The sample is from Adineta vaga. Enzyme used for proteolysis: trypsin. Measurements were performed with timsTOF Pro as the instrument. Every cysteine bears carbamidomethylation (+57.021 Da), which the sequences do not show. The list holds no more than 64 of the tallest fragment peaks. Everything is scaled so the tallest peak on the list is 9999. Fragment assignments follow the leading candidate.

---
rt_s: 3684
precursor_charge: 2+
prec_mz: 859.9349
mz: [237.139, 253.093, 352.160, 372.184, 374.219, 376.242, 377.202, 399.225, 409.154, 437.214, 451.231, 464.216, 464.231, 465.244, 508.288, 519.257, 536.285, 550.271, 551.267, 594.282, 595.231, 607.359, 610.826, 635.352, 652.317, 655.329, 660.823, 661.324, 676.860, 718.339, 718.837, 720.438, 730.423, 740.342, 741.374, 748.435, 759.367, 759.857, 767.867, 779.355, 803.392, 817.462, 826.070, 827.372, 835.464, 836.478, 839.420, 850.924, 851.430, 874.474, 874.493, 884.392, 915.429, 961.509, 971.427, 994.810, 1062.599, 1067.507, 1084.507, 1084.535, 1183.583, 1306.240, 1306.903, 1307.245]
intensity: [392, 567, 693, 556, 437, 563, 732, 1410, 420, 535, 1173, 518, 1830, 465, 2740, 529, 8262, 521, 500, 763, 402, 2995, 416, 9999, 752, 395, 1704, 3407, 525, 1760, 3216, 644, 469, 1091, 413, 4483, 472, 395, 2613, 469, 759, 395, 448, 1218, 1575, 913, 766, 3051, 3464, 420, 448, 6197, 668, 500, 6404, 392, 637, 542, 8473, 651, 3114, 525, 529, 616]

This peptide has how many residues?
16 amino acid residues.

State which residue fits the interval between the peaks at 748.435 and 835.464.
gap=87.029; residue=serine (S); residue mass=87.032

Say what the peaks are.
377.202 y3+, 464.231 y4+, 740.342 y6+, 827.372 y7+, 884.392 y8+, 971.427 y9+, 1084.507 y10+, 1183.583 y11+, 660.823 y12++, 718.339 y13++, 767.867 y14++, 803.392 y15++, 399.225 b4+, 536.285 b5+, 635.352 b6+, 748.435 b7+, 835.464 b8+, 652.317 y12-NH3++, 759.367 y14-NH3++, 730.423 b7-H2O+, 817.462 b8-H2O+, 874.474 b9-H2O+, 961.509 b10-H2O+, 508.288 a5+, 607.359 a6+, 720.438 a7+, 850.924 parent-H2O++, 851.430 parent-NH3++, 253.093 internal-DH, 352.160 internal-VDH, 451.231 internal-VDHV, 465.244 internal-DHVL

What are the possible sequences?
LAVDHVLSGSFESAMR
Confidence in the match: high
Also possible: none close

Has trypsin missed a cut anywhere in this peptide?
None present.

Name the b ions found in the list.
b4, b5, b6, b7 and b8.